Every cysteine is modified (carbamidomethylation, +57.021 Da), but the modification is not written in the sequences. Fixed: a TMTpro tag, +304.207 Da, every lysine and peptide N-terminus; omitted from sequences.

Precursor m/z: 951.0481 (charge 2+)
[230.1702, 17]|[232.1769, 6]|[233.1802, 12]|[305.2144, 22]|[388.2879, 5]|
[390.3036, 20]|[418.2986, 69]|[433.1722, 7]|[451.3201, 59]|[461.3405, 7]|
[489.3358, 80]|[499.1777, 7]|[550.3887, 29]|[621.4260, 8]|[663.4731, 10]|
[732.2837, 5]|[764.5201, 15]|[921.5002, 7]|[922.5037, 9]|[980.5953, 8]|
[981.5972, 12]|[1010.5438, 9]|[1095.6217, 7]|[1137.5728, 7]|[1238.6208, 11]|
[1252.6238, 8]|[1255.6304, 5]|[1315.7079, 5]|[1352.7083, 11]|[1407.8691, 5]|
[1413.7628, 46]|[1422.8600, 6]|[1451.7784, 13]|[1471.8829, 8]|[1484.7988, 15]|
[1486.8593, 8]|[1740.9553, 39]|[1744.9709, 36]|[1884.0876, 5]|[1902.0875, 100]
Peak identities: y1 +K (451.3201) | y2 +V (550.3887) | y3 +I (663.4731) | y4 +T (764.5201) | y6 +SE (980.5953) | y7 +D (1095.6217) | y9 +GY (1315.7079) | b1 +L (418.2986) | b2 +A (489.3358) | b6 (921.5002) | b8 +SE (1137.5728) | b9 +T (1238.6208) | a1 (390.3036) | a2 (461.3405) | int PGYD (433.1722) | intact tag (305.2144) | b6+i (922.5037)
Proposed peptide: LAPGYDSETIVK - 99%
Mods: only the fixed ones
Molecular formula: C74[13C]14H143N15[15N]4O26
Theoretical neutral mass: 1900.0803 Da
Explained intensity: 49%
Bond coverage: 9 of 11
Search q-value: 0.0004
Protein: peptidylprolyl isomerase (FKBP9, A0A9F2QZL5)
Protein positions: 540-551
Neutral mass: 1900.082 Da

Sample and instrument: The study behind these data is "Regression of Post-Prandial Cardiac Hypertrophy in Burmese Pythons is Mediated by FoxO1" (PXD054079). The biological material was derived from Python bivittatus. The sample: material: heart ventricle tissue; mixed: pooled feeding timepoints (TMT multiplex). Enzyme used for proteolysis: trypsin. MS instrument: Q Exactive HF-X. Multiply charged fragments may be listed at their singly charged m/z, since the data were charge-deconvoluted.